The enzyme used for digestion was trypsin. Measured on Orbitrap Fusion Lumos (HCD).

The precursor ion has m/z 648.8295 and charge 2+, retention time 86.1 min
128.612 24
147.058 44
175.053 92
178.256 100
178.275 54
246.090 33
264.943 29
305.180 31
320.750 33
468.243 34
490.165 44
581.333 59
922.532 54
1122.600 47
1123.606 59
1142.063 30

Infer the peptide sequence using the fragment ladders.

Neutral mass 1295.644 Da (precursor m/z 648.8295, 2+).

Here is the y series, read from the C-terminus and starting from water plus a proton (19.018):
y 305.180: +286.162 = an unread stretch
y 468.243: +163.063 = Y
y 581.333: +113.090 = L/I
y 922.532: +341.199 = an unread stretch
y 1122.600: +200.068 = a gap that may be A + E (this step gives no order)
Beyond the last y ion, up to the whole peptide (MH+): 174.05 = a gap consistent with S + S

From the N-terminus, the b series, with one proton (1.007) as its origin:
b 175.053: +174.046 = a gap consistent with S + S
b 246.090: +71.037 = A
b 490.165: +244.075 = a gap that may be D + E, or M(+15.99) + P (this step gives no order)

Between the cleavages of b 246.090 and y 922.532, by the precursor mass: 129.04 = E
Between the cleavages of b 490.165 and y 922.532, by the precursor mass: 115.04 = D
Between the cleavages of b 490.165 and y 581.333, by the precursor mass: 226.16 = a gap consistent with L/I + L/I

These singly charged ions give only part of the sequence: [gap 174.046]AED[gap 226.16]LY[gap 286.162]. L is written for L/I.

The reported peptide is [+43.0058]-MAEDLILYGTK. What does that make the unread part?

174.046: [+43.0058]-M, 174.046 by calculation
226.16: LI, 226.168 by calculation
286.162: GTK, 286.164 by calculation
Peptide mass: 1295.643 Da (calculated).

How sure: 0.90
Fragment assignments: b1 (175.053); y5 (581.333); y10 13C (1123.606); y8 (922.532); y10 (1122.600); a1 (147.058); b4 (490.165); y4 (468.243); b2 (246.090); y3 (305.180)